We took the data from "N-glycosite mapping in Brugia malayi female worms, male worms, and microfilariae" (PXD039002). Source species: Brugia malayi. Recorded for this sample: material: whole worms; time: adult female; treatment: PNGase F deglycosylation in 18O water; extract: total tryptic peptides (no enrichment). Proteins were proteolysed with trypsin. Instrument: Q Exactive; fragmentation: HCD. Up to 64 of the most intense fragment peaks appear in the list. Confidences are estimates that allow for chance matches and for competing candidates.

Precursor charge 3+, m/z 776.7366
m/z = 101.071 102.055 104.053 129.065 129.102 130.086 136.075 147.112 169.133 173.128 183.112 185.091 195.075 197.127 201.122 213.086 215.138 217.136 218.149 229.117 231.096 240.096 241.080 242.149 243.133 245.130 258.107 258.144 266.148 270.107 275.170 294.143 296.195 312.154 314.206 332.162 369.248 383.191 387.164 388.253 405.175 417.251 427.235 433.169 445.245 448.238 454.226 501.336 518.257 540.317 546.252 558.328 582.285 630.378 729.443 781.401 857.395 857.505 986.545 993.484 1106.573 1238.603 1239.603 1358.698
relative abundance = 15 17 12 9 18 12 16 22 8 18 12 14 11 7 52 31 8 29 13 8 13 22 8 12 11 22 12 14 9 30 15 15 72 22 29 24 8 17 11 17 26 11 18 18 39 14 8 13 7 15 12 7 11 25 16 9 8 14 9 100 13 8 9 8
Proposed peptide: ETVAAQQEIGSDLEQVEILQK, 99%
Formula: C99H166N26O38
Theoretical neutral mass: 2327.1856 Da
Error: +1.0 ppm
Cleavages seen: 11 of 20
Protein match: BMA-SPC-1 (Bma-spc-1, A0A0H5S2L4)
Protein's organism: Brugia malayi
Measured neutral mass: 2327.188 Da
Order taken from the database: E1-T2, V3-E8, G10-L13
Ions assigned:
101.07 imm(Q)
102.06 a1
129.10 y1-18
130.09 y1-17
147.11 y1
213.09 b2-18
231.10 b2
242.15 int(VAA)
258.14 y2-17
275.17 y2
312.15 b3-18
383.19 b4-18
388.25 y3
454.23 b5-18
501.34 y4
582.29 b6-18
630.38 y5
729.44 y6
857.40 b8
857.51 y7
986.55 y8
1358.70 y12